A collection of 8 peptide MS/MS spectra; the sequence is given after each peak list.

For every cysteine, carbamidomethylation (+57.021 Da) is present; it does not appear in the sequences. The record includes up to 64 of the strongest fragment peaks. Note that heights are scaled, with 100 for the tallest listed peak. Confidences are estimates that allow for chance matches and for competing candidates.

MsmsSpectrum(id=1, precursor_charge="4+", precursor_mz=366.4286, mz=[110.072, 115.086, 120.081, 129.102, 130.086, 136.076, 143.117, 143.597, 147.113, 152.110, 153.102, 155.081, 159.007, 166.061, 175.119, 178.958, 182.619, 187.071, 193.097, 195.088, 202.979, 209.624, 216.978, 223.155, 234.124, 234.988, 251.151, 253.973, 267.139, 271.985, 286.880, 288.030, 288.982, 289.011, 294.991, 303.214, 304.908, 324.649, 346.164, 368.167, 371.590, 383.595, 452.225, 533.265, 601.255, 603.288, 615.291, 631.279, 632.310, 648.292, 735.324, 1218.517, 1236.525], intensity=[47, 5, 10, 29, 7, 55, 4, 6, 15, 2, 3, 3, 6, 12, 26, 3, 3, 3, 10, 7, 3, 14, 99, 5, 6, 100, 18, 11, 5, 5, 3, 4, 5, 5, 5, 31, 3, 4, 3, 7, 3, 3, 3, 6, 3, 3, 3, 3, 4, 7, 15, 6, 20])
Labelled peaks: 110.072 = immonium H | 136.076 = immonium Y | 143.597 = y(2)-NH3++ | 152.110 = y(2)++ | 175.119 = y(1) | 182.619 = b(3)++ | 209.624 = y(3)++ | 267.139 = y(4)++ | 303.214 = y(2) | 324.649 = y(5)++ | 368.167 = y(6)++ | 533.265 = y(4) | 648.292 = y(5) | 735.324 = y(6) | 1218.517 = y(11)-H2O | 1236.525 = y(11)
ID: IIHGSGYSDDDKR
Match confidence: 99%

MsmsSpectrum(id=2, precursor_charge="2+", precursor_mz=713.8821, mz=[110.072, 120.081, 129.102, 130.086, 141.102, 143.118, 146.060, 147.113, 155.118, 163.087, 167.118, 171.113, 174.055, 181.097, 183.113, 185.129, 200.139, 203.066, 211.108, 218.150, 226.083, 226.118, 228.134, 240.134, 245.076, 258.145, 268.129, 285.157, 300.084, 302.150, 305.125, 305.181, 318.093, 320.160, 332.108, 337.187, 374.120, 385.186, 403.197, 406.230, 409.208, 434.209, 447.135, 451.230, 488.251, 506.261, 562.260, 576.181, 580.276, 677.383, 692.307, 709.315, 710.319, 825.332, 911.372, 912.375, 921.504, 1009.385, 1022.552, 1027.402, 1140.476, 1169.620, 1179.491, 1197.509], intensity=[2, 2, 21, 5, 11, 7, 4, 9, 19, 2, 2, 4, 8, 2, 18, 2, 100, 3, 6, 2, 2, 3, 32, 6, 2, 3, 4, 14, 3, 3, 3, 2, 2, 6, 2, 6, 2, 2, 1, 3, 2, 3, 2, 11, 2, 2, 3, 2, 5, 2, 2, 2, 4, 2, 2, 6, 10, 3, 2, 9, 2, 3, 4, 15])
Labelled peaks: 120.081 = immonium F | 129.102 = y(1)-H2O | 130.086 = y(1)-NH3 | 147.113 = y(1) | 200.139 = y(2)-H2O | 218.150 = y(2) | 240.134 = b(2)-H2O | 258.145 = b(2) | 305.181 = y(3) | 406.230 = y(4) | 488.251 = b(4)-H2O | 506.261 = b(4) | 677.383 = y(7) | 921.504 = y(9) | 1022.552 = y(10) | 1169.620 = y(11)
ID: KEFTPFGTITSAK
Match confidence: 90%

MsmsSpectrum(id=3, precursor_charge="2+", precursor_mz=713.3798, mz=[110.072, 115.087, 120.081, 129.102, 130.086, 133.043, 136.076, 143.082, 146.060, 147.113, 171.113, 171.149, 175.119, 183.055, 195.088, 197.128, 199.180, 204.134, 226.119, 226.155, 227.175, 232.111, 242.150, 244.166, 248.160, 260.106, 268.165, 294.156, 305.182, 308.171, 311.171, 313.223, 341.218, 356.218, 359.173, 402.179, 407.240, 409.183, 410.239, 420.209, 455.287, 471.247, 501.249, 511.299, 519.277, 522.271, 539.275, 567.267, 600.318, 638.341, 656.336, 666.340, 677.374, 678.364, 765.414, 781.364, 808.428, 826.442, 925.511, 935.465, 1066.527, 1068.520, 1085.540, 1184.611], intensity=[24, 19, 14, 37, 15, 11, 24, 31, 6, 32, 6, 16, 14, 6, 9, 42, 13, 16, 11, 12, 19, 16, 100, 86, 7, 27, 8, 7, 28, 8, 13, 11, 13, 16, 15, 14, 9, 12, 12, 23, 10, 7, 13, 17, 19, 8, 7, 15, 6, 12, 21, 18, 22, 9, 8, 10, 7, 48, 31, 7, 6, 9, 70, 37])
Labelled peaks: 110.072 = immonium H | 115.087 = a(2) | 129.102 = y(1)-H2O | 130.086 = y(1)-NH3 | 133.043 = immonium C(cam) | 143.082 = b(2) | 147.113 = y(1) | 171.113 = internal AV | 195.088 = internal GH | 204.134 = y(2) | 232.111 = internal VC-CO | 242.150 = b(3) | 260.106 = internal VC | 294.156 = internal GHV | 305.182 = y(3) | 308.171 = internal LGH | 313.223 = a(4) | 341.218 = b(4) | 359.173 = internal VVC | 407.240 = internal VLGH | 409.183 = internal GHVD | 420.209 = y(4) | 501.249 = b(5) | 519.277 = y(5) | 600.318 = b(6) | 656.336 = y(6) | 808.428 = y(8)-H2O | 826.442 = y(8) | 925.511 = y(9) | 1068.520 = y(10)-NH3 | 1085.540 = y(10) | 1184.611 = y(11)
ID: AAVVCVLGHVDTGK
Match confidence: 99%

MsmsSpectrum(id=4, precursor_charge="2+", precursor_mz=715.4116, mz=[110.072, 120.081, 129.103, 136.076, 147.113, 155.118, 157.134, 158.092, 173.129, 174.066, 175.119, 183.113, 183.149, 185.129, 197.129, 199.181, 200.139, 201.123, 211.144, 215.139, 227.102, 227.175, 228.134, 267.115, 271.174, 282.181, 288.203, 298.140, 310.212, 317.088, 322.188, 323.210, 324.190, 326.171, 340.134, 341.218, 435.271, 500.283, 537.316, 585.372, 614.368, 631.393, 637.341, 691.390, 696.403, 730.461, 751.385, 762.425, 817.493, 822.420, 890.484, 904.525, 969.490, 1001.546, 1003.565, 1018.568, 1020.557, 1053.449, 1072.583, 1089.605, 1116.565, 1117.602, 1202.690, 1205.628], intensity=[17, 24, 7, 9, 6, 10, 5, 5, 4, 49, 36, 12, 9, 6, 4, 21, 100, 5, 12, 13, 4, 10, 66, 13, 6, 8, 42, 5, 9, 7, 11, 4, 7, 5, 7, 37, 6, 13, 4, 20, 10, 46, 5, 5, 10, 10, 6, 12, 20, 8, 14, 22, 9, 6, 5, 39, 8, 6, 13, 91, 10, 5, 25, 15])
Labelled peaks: 120.081 = immonium F | 157.134 = internal IA-CO | 158.092 = y(1)-NH3 | 175.119 = y(1) | 183.149 = internal PL-CO | 185.129 = internal IA | 197.129 = internal VP | 199.181 = internal LI-CO | 200.139 = a(2) | 211.144 = internal PL | 227.175 = internal LI | 228.134 = b(2) | 310.212 = internal VPL | 322.188 = y(2) | 323.210 = b(3)-H2O | 324.190 = b(3)-NH3 | 341.218 = b(3) | 614.368 = y(5)-NH3 | 631.393 = y(5) | 730.461 = y(6) | 817.493 = y(7) | 904.525 = y(8) | 1001.546 = y(9)-NH3 | 1018.568 = y(9) | 1072.583 = y(10)-NH3 | 1089.605 = y(10) | 1202.690 = y(11)
ID: NLIANSSVPLVFR
Match confidence: 99%

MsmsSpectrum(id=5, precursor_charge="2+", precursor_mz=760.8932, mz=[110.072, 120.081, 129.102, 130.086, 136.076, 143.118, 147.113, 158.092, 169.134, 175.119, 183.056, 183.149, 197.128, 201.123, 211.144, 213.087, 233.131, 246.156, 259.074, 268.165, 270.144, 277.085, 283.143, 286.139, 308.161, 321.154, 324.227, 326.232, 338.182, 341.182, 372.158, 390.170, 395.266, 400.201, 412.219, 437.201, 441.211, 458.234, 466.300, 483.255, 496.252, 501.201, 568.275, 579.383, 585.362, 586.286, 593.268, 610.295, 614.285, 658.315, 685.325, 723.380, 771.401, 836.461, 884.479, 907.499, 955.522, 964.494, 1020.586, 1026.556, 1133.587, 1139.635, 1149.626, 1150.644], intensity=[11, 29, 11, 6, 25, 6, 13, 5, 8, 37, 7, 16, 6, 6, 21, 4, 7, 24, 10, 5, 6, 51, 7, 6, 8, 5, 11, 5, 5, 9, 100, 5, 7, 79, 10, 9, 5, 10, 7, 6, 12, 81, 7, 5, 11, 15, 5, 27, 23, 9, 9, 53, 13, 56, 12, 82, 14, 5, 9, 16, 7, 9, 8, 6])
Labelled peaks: 136.076 = immonium Y | 158.092 = y(1)-NH3 | 175.119 = y(1) | 197.128 = a(2) | 259.074 = internal M[+15.9949]E-H2O | 277.085 = internal M[+15.9949]E | 308.161 = b(3)-CH4SO | 321.154 = y(2)-NH3 | 338.182 = y(2) | 372.158 = b(3) | 390.170 = internal LM[+15.9949]E | 437.201 = b(4)-CH4SO | 496.252 = y(4) | 501.201 = b(4) | 593.268 = y(5)-NH3 | 610.295 = y(5) | 614.285 = b(5) | 685.325 = b(6) | 723.380 = y(6) | 836.461 = y(7) | 907.499 = y(8) | 1020.586 = y(9) | 1149.626 = y(10)
ID: [-17.0265]-QLM[+15.9949]ELAIINGTYR
Match confidence: 99%

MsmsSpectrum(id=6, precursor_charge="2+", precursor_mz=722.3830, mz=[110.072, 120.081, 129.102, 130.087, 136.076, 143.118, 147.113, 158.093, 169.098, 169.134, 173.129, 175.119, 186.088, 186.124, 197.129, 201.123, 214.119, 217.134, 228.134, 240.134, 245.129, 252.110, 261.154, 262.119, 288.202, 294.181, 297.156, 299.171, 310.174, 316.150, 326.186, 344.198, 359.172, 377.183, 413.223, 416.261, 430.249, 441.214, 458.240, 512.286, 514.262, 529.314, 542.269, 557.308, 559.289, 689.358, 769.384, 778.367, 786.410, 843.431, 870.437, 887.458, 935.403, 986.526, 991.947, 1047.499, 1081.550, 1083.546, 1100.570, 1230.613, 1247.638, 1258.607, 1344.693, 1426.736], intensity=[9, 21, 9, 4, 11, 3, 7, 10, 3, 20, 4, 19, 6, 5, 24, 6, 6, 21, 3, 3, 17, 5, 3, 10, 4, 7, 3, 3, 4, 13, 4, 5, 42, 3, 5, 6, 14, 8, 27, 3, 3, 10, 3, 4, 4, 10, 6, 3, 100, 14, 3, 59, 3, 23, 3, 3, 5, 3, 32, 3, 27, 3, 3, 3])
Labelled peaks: 120.081 = immonium F | 158.093 = y(1)-NH3 | 169.134 = a(2) | 173.129 = internal VT-CO | 175.119 = y(1) | 186.124 = internal NV-CO | 197.129 = b(2) | 201.123 = internal VT | 214.119 = internal NV | 217.134 = internal PF-CO | 245.129 = internal PF | 262.119 = internal FN | 288.202 = y(2) | 326.186 = b(3)-H2O | 344.198 = b(3) | 359.172 = internal PFN | 416.261 = y(3) | 441.214 = b(4)-NH3 | 458.240 = b(4) | 529.314 = a(5) | 557.308 = b(5) | 559.289 = internal PFNVT | 689.358 = y(6) | 769.384 = y(7)-NH3 | 786.410 = y(7) | 870.437 = y(8)-NH3 | 887.458 = y(8) | 986.526 = y(9) | 1083.546 = y(10)-NH3 | 1100.570 = y(10) | 1230.613 = y(11)-NH3 | 1247.638 = y(11) | 1344.693 = y(12)
ID: VPFNVTPGSEQIR
Match confidence: 99%

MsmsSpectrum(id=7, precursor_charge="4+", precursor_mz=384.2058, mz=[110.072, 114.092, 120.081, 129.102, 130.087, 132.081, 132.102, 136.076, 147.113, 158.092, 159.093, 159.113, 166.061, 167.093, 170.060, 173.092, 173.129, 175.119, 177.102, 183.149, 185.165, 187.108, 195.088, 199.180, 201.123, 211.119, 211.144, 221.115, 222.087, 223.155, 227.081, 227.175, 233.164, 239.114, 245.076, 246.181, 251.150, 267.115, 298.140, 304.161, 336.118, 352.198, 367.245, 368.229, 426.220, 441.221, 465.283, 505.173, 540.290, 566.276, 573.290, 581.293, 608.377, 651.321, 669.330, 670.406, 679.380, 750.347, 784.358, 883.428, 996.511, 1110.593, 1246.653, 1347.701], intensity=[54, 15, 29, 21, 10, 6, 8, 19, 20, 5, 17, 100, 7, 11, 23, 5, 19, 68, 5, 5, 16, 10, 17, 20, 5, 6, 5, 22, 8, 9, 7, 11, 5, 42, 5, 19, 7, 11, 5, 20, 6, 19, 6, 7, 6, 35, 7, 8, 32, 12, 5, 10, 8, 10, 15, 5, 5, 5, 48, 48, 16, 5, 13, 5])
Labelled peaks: 110.072 = immonium H | 158.092 = y(1)-NH3 | 159.113 = a(2) | 173.129 = internal VT-CO | 175.119 = y(1) | 187.108 = b(2) | 199.180 = internal IL-CO | 201.123 = internal VT | 211.119 = internal TH-CO | 221.115 = y(3)++ | 223.155 = internal HI-CO | 227.175 = internal IL | 239.114 = internal TH | 245.076 = internal DE | 251.150 = internal HI | 304.161 = y(2) | 352.198 = internal THI | 441.221 = y(3) | 465.283 = internal THIL | 540.290 = y(4) | 651.321 = y(5)-H2O | 669.330 = y(5) | 784.358 = y(6) | 883.428 = y(7) | 996.511 = y(8) | 1246.653 = y(10) | 1347.701 = y(11)
ID: SVTHILVDEVHER
Match confidence: 99%

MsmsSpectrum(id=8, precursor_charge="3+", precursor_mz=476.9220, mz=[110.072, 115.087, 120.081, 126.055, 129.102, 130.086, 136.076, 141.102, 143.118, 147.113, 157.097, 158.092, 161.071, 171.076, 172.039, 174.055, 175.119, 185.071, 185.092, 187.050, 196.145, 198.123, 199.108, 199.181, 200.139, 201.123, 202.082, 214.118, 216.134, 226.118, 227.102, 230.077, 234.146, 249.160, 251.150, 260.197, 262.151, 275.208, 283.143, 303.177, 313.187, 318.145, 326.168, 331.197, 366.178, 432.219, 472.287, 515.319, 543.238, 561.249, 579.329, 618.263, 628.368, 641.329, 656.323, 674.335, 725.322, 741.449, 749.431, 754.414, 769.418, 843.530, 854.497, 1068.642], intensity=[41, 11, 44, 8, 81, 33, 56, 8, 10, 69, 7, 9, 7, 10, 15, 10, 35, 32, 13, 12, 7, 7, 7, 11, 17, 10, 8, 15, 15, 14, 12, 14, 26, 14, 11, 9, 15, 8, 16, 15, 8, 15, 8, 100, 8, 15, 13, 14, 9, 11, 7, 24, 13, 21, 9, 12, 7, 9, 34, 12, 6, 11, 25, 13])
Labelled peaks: 129.102 = y(1)-H2O | 130.086 = y(1)-NH3 | 147.113 = y(1) | 202.082 = a(2) | 230.077 = b(2) | 275.208 = y(2) | 843.530 = y(8) | 1068.642 = y(10)
ID: NDMPQGGIDLLKK
Match confidence: 90%
Another precursor seems to contribute: SKEESILYFPSK/3 at m/z 476.59, with 216.134 = b(2) | 234.146 = y(2) | 331.197 = y(3) | 561.249 = b(5) | 641.329 = y(5) | 674.335 = b(6) | 754.414 = y(6)

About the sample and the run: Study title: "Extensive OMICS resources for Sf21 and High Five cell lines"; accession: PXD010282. Organisms in this study: Spodoptera frugiperda and Trichoplusia ni. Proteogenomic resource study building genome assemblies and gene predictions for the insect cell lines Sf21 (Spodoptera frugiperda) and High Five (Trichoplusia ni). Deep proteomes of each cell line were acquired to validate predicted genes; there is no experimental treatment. Proteolytic enzyme: trypsin. Peaks come from MaxQuant's processed lists, in which most multiply charged fragments are given as 1+.